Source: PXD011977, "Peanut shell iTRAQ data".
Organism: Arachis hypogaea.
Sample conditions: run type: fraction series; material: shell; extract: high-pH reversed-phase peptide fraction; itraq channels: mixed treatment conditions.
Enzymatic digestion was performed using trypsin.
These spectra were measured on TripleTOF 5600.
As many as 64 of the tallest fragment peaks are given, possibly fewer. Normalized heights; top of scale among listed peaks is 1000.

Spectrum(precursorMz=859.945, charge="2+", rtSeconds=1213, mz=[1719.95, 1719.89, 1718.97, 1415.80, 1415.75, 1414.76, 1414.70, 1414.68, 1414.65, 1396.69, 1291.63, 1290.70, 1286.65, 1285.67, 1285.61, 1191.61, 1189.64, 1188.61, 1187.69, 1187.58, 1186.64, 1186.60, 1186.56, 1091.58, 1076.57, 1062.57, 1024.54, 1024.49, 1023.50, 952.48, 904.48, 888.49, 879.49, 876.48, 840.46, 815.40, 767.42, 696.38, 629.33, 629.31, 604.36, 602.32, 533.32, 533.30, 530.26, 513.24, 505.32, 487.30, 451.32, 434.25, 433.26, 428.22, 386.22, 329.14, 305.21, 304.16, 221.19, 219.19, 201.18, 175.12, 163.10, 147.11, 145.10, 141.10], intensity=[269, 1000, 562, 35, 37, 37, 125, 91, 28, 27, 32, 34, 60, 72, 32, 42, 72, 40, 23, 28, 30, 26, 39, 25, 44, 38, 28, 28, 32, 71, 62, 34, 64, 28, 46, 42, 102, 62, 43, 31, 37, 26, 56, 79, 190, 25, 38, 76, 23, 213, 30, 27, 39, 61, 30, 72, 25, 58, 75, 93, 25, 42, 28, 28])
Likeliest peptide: [+304.2054]-EVYAHWVPEER
Assignment confidence: secure
Modified residues: an iTRAQ 8-plex tag on the N-terminus
Peak annotations:
175.12 → y1
304.16 → y2
434.25 → b1
505.32 → a2
513.24 → y4-NH3
530.26 → y4
533.32 → b2
629.33 → y5
696.38 → b3
767.42 → b4
815.40 → y6
876.48 → a5
904.48 → b5
952.48 → y7
1023.50 → y8
1186.56 → y9
1189.64 → b7
1285.61 → y10
1415.75 → b9